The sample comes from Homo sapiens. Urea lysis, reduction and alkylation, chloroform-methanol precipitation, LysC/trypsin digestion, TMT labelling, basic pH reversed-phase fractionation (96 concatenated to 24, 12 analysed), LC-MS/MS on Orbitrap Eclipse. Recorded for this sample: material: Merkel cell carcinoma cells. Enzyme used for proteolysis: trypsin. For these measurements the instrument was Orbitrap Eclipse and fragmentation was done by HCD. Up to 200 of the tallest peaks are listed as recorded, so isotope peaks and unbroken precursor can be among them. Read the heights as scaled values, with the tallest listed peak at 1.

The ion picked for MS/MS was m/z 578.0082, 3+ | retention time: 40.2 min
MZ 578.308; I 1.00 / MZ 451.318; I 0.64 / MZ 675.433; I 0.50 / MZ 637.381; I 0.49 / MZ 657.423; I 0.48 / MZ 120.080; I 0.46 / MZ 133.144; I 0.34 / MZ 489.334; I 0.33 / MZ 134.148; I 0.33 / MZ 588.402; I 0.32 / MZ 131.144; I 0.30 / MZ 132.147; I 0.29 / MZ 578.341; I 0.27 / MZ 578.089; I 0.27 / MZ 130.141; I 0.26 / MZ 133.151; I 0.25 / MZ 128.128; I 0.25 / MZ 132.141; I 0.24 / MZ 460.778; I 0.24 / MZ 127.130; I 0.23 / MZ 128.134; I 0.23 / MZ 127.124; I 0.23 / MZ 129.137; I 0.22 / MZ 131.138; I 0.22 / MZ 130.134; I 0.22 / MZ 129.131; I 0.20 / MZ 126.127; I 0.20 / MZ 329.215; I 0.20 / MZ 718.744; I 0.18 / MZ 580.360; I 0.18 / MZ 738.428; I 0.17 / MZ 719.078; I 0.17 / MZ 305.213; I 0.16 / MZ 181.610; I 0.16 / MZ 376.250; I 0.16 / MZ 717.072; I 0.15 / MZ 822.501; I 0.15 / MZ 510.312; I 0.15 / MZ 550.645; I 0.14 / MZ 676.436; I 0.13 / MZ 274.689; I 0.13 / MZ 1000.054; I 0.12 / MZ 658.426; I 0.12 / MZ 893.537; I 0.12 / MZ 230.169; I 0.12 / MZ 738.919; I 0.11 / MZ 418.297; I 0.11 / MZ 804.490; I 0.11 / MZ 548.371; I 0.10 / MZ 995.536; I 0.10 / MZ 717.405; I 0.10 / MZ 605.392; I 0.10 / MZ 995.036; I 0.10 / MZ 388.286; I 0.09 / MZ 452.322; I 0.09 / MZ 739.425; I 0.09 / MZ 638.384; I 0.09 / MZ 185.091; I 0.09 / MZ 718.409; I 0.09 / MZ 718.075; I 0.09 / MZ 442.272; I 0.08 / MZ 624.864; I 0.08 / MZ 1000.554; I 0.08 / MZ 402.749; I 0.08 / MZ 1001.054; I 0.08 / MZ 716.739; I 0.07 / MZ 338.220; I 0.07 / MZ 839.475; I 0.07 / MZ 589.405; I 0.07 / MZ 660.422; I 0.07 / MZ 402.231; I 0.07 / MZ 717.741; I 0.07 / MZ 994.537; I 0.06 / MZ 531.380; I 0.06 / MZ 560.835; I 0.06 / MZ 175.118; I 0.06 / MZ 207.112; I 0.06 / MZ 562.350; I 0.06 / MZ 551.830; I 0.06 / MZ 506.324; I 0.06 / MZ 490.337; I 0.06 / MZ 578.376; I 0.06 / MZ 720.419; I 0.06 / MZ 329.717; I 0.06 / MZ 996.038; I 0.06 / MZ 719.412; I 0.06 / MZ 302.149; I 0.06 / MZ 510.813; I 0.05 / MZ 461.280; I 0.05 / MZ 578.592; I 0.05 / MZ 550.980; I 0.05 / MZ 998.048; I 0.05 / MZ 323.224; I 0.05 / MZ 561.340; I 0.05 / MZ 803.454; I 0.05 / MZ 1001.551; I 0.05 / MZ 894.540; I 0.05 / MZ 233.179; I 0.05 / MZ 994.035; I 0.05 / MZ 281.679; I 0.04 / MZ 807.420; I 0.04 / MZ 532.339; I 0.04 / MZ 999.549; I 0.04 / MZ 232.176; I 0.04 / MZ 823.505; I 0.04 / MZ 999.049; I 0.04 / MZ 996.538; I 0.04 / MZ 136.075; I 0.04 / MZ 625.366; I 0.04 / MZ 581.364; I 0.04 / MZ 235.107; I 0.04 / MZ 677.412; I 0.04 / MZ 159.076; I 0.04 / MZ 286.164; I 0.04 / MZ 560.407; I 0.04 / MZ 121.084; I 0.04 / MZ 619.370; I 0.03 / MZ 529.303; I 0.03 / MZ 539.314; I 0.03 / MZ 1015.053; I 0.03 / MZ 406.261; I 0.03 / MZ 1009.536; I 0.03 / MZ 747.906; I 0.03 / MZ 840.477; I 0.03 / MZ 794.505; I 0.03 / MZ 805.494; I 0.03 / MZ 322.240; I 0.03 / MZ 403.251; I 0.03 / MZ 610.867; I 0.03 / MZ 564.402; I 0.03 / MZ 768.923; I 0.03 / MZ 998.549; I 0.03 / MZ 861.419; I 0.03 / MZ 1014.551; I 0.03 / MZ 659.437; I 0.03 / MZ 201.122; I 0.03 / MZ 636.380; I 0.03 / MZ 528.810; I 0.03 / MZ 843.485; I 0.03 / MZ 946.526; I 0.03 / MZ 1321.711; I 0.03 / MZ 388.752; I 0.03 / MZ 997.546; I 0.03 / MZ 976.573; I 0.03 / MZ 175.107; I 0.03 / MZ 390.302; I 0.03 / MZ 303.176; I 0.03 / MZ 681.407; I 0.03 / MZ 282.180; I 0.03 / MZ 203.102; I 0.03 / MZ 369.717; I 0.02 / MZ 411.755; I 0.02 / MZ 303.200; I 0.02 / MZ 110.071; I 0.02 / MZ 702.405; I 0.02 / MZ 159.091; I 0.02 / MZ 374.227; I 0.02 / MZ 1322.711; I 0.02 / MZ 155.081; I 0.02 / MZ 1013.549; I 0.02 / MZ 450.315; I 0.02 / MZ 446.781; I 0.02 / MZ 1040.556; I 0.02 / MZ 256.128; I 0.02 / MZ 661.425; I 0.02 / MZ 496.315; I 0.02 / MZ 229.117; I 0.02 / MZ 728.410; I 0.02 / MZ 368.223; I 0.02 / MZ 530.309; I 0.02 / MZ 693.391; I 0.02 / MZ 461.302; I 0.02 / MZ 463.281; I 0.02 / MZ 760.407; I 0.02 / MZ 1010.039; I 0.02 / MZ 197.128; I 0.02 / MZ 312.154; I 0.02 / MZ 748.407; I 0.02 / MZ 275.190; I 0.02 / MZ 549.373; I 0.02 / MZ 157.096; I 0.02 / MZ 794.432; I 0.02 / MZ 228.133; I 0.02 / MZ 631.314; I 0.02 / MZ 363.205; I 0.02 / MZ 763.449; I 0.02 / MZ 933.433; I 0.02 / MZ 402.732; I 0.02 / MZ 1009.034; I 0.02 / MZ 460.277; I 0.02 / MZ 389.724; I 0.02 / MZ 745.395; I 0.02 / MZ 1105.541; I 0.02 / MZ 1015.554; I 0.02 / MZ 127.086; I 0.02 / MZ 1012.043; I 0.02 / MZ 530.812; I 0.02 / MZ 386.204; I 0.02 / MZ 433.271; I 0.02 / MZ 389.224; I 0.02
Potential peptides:
* (tmtpro)-ALVSFATTGEK(tmtpro) | 99%
Mods: a TMTpro tag on the N-terminus and a TMTpro tag on K11 | Theoretical neutral mass: 1731.0064 Da | Error: -2.1 ppm | Share of listed intensity explained: 54% | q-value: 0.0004 | Taxon: Homo sapiens | Observed mass: 1731.003 Da | Order not fixed by the main ion series: none
Labelled peaks:
| m/z | ion |
|---|---|
| 451.32 | y1 |
| 580.36 | y2 |
| 637.38 | y3 |
| 738.43 | y4 |
| 369.72 | y4++ |
| 839.48 | y5 |
| 376.25 | b1 |
| 489.33 | b2 |
| 588.40 | b3 |
| 675.43 | b4 |
| 822.50 | b5 |
| 893.54 | b6 |
| 562.35 | y2-H2O |
| 281.68 | y2-H2O++ |
| 619.37 | y3-H2O |
| 720.42 | y4-H2O |
| 1040.56 | y7-NH3 |
| 657.42 | b4-H2O |
| 804.49 | b5-H2O |
| 976.57 | b7-H2O |
| 560.41 | a3 |
| 794.51 | a5 |
| 159.08 | int. TG |
| 175.11 | int. TT-CO |
| 185.09 | int. TT-H2O |
| 203.10 | int. TT |
| 207.11 | int. SF-CO |
| 235.11 | int. SF |
| 120.08 | Imm-F |
| 305.21 | whole tag |
| 126.13 | tag reporter |
| 127.12 | tag reporter |
| 127.13 | tag reporter |
| 128.13 | tag reporter |
| 128.13 | tag reporter |
| 129.13 | tag reporter |
| 129.14 | tag reporter |
| 130.13 | tag reporter |
| 130.14 | tag reporter |
| 131.14 | tag reporter |
| 131.14 | tag reporter |
| 132.14 | tag reporter |
| 132.15 | tag reporter |
| 133.14 | tag reporter |
| 133.15 | tag reporter |
| 134.15 | tag reporter |
| 121.08 | Imm-F 13C |
| 282.18 | y2-H2O++ 13C |
| 452.32 | y1 13C |
| 490.34 | b2 13C |
| 581.36 | y2 13C |
| 589.41 | b3 13C |
| 638.38 | y3 13C |
| 658.43 | b4-H2O 13C |
| 676.44 | b4 13C |
| 739.43 | y4 13C |
| 805.49 | b5-H2O 13C |
| 823.51 | b5 13C |
| 840.48 | y5 13C |
| 894.54 | b6 13C |